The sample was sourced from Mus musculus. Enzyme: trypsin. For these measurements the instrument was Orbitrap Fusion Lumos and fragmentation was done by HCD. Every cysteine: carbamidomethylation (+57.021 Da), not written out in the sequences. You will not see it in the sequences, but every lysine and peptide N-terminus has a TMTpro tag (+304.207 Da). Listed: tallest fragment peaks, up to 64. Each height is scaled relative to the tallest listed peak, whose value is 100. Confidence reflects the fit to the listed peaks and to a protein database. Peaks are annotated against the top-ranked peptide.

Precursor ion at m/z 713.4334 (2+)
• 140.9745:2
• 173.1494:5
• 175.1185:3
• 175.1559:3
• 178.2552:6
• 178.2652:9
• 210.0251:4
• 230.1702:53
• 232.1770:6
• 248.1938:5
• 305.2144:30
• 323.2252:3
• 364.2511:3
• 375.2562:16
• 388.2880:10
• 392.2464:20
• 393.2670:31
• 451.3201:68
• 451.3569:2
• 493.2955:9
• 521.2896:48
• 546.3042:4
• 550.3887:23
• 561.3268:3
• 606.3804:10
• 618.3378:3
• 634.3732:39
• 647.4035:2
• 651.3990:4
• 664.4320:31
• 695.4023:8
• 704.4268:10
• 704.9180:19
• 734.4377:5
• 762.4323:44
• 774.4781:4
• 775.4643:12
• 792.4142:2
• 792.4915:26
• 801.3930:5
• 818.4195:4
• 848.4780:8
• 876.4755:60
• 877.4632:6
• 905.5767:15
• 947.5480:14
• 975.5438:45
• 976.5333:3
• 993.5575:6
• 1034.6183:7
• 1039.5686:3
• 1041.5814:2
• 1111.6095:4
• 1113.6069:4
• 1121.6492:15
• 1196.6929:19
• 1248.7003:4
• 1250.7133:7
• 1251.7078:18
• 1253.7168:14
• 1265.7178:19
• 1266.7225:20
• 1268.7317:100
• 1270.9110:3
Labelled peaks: whole tag = 305.2144, a1 = 364.2511, b1 = 392.2464, y1 = 451.3201, a2 = 493.2955, b2 = 521.2896, y2 = 550.3887, a3 = 606.3804, b3 = 634.3732, y3-NH3 = 647.4035, y3 = 664.4320, precursor-H2O²⁺ = 704.4268, precursor-NH3²⁺ = 704.9180, a4 = 734.4377, b4 = 762.4323, y4-H2O = 774.4781, y4-NH3 = 775.4643, y4 = 792.4915, a5 = 848.4780, b5 = 876.4755, y5 = 905.5767, a6 = 947.5480, b6 = 975.5438, y6 = 1034.6183
Assignment: SEIQNVK (99%)
Modified residues: only the fixed ones; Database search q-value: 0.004; Species: Mus musculus; Measured neutral mass: 1424.852 Da; Cleavage: one end was not made by the enzyme; Order not shown by the fragments: none